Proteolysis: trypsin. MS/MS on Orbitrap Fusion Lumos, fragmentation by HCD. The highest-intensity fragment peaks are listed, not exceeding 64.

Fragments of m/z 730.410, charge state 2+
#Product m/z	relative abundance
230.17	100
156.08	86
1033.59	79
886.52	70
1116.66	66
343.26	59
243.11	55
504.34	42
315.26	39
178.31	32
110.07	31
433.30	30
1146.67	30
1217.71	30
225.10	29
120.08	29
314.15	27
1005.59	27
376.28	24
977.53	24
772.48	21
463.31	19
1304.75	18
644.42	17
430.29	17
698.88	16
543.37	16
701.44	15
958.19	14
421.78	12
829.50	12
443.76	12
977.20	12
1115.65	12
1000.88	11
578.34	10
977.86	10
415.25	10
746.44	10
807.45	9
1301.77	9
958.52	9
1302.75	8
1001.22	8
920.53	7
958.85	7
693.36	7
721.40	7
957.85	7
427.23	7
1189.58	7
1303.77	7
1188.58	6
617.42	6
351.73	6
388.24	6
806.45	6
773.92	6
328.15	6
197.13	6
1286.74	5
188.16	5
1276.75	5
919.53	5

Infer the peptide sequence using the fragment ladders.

The precursor is at m/z 730.410, its charge is 2+, and its neutral mass is 1458.805 Da.

y ions: C-terminus first, starting mass water plus a proton (19.018):
y1 156.08: +137.06 = H
y2 243.11: +87.03 = S
y3 314.15: +71.04 = A
y4 427.23: +113.08 = L/I
The whole peptide (MH+) lies 1032.58 above the last y ion, matching an unassigned stretch

b series, read from the N-terminus, beginning at a proton (1.007):
b1 343.26: +342.25 = L/I with the terminal +229.16
b2 430.29: +87.03 = S
b3 543.37: +113.08 = L/I
b4 644.42: +101.05 = T
b5 701.44: +57.02 = G
b6 772.48: +71.04 = A
b7 829.50: +57.02 = G
b8 886.52: +57.02 = G
b9 1033.59: +147.07 = F
b10 1146.67: +113.08 = L/I
b11 1217.71: +71.04 = A
b12 1304.75: +87.04 = S
Delta mass, final b ion to full peptide (MH+ minus water): 137.05 = H

We match the spectrum to (tmt)-ISITGAGGFIASH, calculated mass 1458.803 Da. The masses do not tell L from I, so that choice is not read from the ladders.

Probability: 0.99
Annotation: 110.07 -> imm. H, 120.08 -> imm. F, 156.08 -> y(1), 225.10 -> y(2)-H2O, 230.17 -> tag ion, 243.11 -> y(2), 314.15 -> y(3), 315.26 -> a(1), 343.26 -> b(1), 427.23 -> y(4), 430.29 -> b(2), 543.37 -> b(3), 644.42 -> b(4), 701.44 -> b(5), 721.40 -> prec-H2O(2+), 772.48 -> b(6), 829.50 -> b(7), 886.52 -> b(8), 1005.59 -> a(9), 1033.59 -> b(9), 1146.67 -> b(10), 1217.71 -> b(11), 1276.75 -> a(12), 1286.74 -> b(12)-H2O, 1304.75 -> b(12)